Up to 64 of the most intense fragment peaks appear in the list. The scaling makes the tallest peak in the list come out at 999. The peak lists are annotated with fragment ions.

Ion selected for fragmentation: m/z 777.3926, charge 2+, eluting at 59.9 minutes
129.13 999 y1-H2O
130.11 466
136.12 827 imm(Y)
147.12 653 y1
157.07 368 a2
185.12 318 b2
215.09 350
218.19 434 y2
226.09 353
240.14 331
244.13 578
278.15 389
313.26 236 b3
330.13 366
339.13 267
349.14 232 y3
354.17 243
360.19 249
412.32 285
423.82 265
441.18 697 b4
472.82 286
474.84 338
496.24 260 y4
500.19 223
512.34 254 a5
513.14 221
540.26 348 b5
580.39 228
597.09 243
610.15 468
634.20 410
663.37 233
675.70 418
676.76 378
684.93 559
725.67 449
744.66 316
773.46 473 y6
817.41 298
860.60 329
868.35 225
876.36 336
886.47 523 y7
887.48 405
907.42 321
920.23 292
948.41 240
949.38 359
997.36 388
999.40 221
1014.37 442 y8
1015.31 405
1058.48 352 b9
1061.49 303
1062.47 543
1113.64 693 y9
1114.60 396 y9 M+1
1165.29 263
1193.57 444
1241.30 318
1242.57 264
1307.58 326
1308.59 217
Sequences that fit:
1. SPQQVQLYNFMAK | 99%
PTMs: none; Molecular formula: C70H108N18O20S; Calculated monoisotopic mass: 1552.7708 Da; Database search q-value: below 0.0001; Order taken from the database: S1-P2, Y8-N9

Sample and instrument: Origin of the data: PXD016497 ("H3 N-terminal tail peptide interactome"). Sample from Xenopus laevis. Sample conditions: material: egg extract; extract: biotinylated H3.3 N-terminal tail peptide pull-down, streptavidin beads. Enzyme used for proteolysis: trypsin. Peptides were fragmented with HCD and the spectra were recorded on Orbitrap Fusion. Fragment tolerance: 0.5 m/z.